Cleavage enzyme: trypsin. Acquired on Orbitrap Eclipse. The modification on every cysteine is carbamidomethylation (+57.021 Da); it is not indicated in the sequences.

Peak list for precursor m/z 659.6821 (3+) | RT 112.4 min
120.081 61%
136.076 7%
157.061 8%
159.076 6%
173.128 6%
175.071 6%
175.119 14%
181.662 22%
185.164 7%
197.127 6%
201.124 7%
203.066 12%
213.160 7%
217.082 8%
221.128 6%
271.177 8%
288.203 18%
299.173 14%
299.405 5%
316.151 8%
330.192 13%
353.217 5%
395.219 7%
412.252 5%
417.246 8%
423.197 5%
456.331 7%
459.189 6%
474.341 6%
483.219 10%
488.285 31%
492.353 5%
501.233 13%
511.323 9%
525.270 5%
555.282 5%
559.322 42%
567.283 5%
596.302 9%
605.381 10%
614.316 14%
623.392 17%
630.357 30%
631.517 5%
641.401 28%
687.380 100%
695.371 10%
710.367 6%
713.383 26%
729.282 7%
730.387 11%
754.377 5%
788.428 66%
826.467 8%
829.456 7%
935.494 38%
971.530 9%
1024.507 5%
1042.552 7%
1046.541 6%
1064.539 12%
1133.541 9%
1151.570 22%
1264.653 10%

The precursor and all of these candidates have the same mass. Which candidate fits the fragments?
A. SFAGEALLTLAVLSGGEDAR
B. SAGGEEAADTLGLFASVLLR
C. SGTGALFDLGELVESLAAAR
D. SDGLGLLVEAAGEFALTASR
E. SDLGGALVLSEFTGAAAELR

E, i.e. SDLGGALVLSEFTGAAAELR. b and y ions matched in the spectrum: 1 for A, 4 for B, 1 for C, 2 for D and 19 for E.

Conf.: 0.99
Fragment matches:
ion	m/z
y1	175.119
y2	288.203
y3	417.246
y4	488.285
y5	559.322
y6	630.357
y7	687.380
y8	788.428
y9	935.494
y10	1064.539
y11	1151.570
y12	1264.653
b2	203.066
b3	316.151
b6	501.233
b7	614.316
b8	713.383
b9	826.467
b11	1042.552
y2-NH3	271.177
y11-H2O^2+	567.283
y14-NH3^2+	730.387
b6-H2O	483.219
b7-H2O	596.302
b8-H2O	695.371
a2	175.071
internal TG	159.076
internal LS-CO	173.128
internal LV-CO	185.164
internal LS	201.124
internal LV	213.160
internal SE	217.082
internal LGGA	299.173
imm(F)	120.081